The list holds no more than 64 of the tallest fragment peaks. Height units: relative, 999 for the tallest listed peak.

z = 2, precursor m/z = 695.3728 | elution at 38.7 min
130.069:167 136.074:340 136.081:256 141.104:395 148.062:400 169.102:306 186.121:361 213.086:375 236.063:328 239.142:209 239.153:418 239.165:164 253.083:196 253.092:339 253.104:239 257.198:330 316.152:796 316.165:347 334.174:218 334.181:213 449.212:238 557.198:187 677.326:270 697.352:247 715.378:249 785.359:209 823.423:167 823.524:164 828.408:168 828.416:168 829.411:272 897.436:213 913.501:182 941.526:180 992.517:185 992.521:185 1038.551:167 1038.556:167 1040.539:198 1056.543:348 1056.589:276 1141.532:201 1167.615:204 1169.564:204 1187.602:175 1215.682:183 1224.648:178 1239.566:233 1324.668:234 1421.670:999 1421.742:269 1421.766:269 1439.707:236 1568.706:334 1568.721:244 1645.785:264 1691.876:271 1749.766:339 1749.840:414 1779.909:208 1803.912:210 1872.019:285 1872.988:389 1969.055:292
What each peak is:
334.174	y3 +PAF
449.212	y4 +D
715.378	b7
828.416	b8 +I
941.526	b9 +I
1056.543	b10 +D
1224.648	b12 +PA
316.165	y3-H2O
697.352	b7-H2O
1038.551	b10-H2O
Candidate: GDVSLKDIIDPAF [90%]
Chemical formula: C63H100N14O21
Error: +8.8 ppm
Matched intensity: 13%
Cleavages seen: 5 of 12
Neutral mass: 1388.731 Da

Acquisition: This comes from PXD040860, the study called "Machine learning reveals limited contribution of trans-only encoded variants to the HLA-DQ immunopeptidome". Source species: Homo sapiens. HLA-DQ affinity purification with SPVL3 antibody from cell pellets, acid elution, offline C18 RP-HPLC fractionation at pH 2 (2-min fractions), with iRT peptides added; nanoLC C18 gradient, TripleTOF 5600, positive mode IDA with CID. Experimental condition: run type: fraction series; strain: IHW09063; material: HLA-homozygous B lymphoblastoid cells; medium: RPMI with 15% fetal bovine serum and sodium pyruvate; extract: HLA-DQ-bound peptides (SPVL3 antibody affinity eluate); fraction: RP-HPLC fraction 25. Proteolytic digestion was not part of the sample preparation. Instrument of acquisition: TripleTOF 5600.